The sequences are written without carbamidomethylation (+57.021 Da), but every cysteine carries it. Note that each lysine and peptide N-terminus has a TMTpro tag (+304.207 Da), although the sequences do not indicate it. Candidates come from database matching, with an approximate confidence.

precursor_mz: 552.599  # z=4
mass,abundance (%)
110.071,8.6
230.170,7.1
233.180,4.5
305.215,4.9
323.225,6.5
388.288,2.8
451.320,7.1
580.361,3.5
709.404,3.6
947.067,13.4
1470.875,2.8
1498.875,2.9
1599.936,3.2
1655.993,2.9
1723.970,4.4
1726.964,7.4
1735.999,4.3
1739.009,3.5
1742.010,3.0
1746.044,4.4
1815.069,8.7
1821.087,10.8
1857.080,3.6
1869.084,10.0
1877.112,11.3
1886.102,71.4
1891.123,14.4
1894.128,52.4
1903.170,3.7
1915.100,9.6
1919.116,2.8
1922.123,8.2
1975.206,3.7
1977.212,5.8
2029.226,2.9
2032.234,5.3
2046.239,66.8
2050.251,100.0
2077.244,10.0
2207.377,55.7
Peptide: KESIKEEK
Confidence in the match: 90%
Monoisotopic mass: 2206.3679 Da; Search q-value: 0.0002; Source protein: Translocation protein SEC62 (Sec62, Q7TP42); Position in protein: 334-341; Protein's organism: Rattus norvegicus; Neutral mass: 2206.367 Da; Order not shown by the fragments: E2-K5
Assignments:
tag ion: 305.215
y1: 451.320
y2: 580.361
y3: 709.404
y7: 1470.875
parent: 2207.377

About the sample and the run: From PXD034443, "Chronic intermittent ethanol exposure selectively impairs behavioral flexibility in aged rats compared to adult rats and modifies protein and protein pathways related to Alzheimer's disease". The sample was prepared from Rattus norvegicus. Recorded for this sample: material: hippocampus; time: aged (70 weeks old at start); tmt mix: ethanol gavage and water gavage rats; fraction: 9. Cleavage enzyme: trypsin. The measurements were made on Q Exactive HF.